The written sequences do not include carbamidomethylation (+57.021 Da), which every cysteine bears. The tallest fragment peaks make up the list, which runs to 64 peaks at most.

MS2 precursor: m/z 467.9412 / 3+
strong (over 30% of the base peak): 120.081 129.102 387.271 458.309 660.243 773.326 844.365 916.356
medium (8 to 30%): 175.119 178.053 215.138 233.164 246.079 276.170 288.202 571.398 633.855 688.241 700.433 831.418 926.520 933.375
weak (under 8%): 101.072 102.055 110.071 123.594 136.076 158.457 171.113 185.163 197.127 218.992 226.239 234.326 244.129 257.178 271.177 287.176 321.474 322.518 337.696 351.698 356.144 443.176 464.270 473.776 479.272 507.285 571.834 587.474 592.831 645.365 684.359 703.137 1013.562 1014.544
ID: LFKSPEEIAVLR [confident]
Calculated monoisotopic mass: 1400.8028 Da
Bonds covered: 9 of 11
Source protein: Xaa-Pro aminopeptidase (pepP, P15034)
Residues: 175-186
Annotated peaks:
458.309  y4
120.081  immonium F
387.271  y3
571.398  y5
233.164  a2
288.202  y2
700.433  y6
831.418  b7
926.520  y8
175.119  y1
276.170  int(FK)
443.176  int(SPEE)
1013.562  y9
684.359  b6-H2O
507.285  y9^2
102.055  immonium E
271.177  y2-NH3
171.113  int(AV)
287.176  b5^2
356.144  int(PEE)
351.698  b6^2

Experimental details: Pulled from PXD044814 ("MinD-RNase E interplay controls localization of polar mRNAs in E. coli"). Sample source (organism): Escherichia coli. The study asks which proteins localize E. coli mRNAs to the cell poles. Polar transcripts tagged with MS2 binding sites, or an untagged binding-site control, were expressed in a minicell-producing strain. Proteins bound to MS2-GFP were pulled down from purified minicells with anti-GFP and identified by LC-MS/MS. Experimental condition: strain: chi1488 (minicell-producing); material: minicells (cell poles); extract: anti-GFP pull-down of MS2-GFP-bound RNA, on-bead tryptic digest. The proteins were cleaved with trypsin. Tandem mass spectra were obtained on Q Exactive Plus. The software merged each recognised isotope cluster into one peak at charge 1.